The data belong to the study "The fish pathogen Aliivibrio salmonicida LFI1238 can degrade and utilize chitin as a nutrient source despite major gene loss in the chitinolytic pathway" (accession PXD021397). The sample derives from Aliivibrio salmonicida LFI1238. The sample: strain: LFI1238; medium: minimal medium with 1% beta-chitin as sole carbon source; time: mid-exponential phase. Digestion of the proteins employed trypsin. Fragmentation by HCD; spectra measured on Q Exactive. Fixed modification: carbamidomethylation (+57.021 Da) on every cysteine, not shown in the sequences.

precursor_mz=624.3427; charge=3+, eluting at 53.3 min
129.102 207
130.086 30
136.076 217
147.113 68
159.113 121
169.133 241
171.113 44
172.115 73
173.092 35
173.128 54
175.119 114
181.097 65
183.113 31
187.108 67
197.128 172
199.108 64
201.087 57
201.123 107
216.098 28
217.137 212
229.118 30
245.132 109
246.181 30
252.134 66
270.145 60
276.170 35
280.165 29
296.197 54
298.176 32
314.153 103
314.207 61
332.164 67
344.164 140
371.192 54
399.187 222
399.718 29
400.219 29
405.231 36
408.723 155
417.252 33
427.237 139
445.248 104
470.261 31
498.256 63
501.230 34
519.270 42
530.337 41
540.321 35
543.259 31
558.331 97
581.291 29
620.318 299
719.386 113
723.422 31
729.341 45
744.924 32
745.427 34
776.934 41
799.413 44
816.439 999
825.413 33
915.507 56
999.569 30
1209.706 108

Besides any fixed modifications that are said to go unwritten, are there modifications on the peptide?
The answer is no.

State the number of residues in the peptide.
The peptide has 17 residues.

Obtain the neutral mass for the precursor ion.
Mass (neutral) 1870.006 Da, computed as (m/z − 1.00728) × 3.

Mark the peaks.
175.119 -> y(1); 405.231 -> y(3); 519.270 -> y(4); 620.318 -> y(5); 719.386 -> y(6); 816.439 -> y(7); 408.723 -> y(7)^2+; 915.507 -> y(8); 245.132 -> b(2); 332.164 -> b(3); 445.248 -> b(4); 558.331 -> b(5); 799.413 -> y(7)-17; 399.718 -> y(7)-18^2+; 314.153 -> b(3)-18; 427.237 -> b(4)-18; 540.321 -> b(5)-18; 217.137 -> a(2); 417.252 -> a(4); 530.337 -> a(5); 169.133 -> VP-28 internal; 171.113 -> PT-28 internal; 173.092 -> TA internal; 173.128 -> LS-28 internal; 181.097 -> PT-18 internal; 183.113 -> LS-18 internal; 197.128 -> VP internal; 199.108 -> PT internal; 201.087 -> AE internal; 201.123 -> LS internal; 216.098 -> TN internal; 229.118 -> EV internal; 252.134 -> PTA-18 internal; 270.145 -> PTA internal; 280.165 -> PVT-18 internal; 296.197 -> VPV internal; 298.176 -> PVT internal; 314.207 -> LSL internal; 399.187 -> PTAE internal; 498.256 -> PTAEV internal; 543.259 -> PVTNM internal; 400.219 -> y(7)-18^2+ 13C

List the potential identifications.
MLSLIPTAEVPVTNMVR (99%)